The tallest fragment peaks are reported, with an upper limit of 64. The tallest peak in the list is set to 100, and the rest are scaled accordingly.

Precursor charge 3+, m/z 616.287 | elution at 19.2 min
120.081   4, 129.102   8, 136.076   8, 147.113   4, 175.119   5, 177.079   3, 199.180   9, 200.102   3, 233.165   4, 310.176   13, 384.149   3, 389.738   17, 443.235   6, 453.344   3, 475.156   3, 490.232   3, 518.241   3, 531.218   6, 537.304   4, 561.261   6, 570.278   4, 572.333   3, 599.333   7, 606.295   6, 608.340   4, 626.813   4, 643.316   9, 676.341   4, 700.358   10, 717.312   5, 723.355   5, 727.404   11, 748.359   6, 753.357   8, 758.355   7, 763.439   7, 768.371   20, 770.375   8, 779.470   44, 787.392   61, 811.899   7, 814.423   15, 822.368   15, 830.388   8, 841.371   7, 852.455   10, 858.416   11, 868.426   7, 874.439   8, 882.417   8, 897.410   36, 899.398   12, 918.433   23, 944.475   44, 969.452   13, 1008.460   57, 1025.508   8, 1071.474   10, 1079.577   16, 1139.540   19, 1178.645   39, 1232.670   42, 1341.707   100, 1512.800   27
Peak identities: 147.113 -> y(1)+, 310.176 -> y(2)+, 537.304 -> y(4)+, 608.340 -> y(5)+, 768.371 -> y(6)+, 897.410 -> y(7)+, 1025.508 -> y(8)+, 1139.540 -> y(9)+, 570.278 -> y(9)++, 626.813 -> y(10)++, 700.358 -> y(11)++, 129.102 -> y(1)-H2O+, 384.149 -> b(4)-CH4SO+, 531.218 -> b(5)-CH4SO+, 120.081 -> imm F, 136.076 -> imm Y
Call: M(ox)GDQFINKEC(cam)ANIYK
Confidence in the match: confident
Could also be: -
Chemical formula: C79H123N21O26S2
Calculated monoisotopic mass: 1845.8390 Da
Bond coverage: 10 of 14
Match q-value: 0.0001
From protein: Peptidase M24 domain-containing protein (CHLRE_13g604650v5, A8JAW4)
Organism: Chlamydomonas reinhardtii
Precursor neutral mass: 1845.839 Da
Residues whose order the peaks leave open: M1-Q4, N12-I13

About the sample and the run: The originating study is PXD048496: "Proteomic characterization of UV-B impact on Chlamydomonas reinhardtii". The sample was taken from Chlamydomonas reinhardtii. Experimental condition: material: cells, membrane-enriched pellet; treatment: control (UV-B blocked); time: 16 h; medium: High Salt Medium. The sample was digested using trypsin. The experiment used Q Exactive HF as its mass spectrometer.